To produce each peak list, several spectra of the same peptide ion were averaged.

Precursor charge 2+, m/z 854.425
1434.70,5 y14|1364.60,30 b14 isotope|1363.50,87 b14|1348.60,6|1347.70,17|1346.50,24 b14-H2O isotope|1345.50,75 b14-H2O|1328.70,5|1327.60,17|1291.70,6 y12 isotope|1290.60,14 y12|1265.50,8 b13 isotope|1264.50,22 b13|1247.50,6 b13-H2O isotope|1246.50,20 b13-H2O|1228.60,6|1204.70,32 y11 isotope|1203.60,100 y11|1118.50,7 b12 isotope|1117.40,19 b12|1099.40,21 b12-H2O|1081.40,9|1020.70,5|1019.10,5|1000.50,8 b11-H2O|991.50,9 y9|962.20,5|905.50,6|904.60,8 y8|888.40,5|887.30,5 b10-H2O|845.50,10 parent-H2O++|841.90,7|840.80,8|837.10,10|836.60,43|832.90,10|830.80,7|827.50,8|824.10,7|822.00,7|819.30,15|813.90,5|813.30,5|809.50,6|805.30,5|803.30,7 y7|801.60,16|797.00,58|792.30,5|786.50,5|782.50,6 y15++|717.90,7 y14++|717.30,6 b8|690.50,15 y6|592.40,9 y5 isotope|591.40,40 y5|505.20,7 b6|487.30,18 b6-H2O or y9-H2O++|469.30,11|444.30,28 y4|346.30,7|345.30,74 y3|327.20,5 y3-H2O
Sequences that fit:
#1 GSESGSPDSTLVFVPTK	99%
Modifications: none
Chemical formula: C74H118N18O28
Theoretical neutral mass: 1706.8363 Da
Backbone bonds with an ion: 11 of 16

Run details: Source organism: Schizosaccharomyces pombe. Fragmentation = CID. Fragment tolerance: 0.5 m/z.